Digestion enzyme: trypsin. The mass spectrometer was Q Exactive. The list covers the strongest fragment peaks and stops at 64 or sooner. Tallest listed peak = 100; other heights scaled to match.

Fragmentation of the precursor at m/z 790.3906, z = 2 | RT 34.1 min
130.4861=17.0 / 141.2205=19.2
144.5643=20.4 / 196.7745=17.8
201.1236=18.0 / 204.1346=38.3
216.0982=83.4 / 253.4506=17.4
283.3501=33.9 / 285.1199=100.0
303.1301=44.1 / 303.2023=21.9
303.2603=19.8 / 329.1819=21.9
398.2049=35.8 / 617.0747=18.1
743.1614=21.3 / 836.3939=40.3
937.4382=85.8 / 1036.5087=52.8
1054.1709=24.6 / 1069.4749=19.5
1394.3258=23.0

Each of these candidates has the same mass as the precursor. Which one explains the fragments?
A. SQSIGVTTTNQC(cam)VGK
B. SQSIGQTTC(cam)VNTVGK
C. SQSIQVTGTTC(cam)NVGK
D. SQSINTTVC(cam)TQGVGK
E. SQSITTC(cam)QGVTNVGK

C, peptide SQSIQVTGTTC(cam)NVGK. Matches (b and y ions) = 4 for A, 4 for B, 7 for C, 4 for D and 4 for E.

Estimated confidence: almost certain, 99%
Fragment assignments: 201.12 -> int(SI), 204.13 -> y2, 216.10 -> b2, 285.12 -> b3-H2O, 303.13 -> b3, 303.20 -> y3, 329.18 -> int(QSI), 398.20 -> b4-H2O, 836.39 -> y8, 937.44 -> y9, 1036.51 -> y10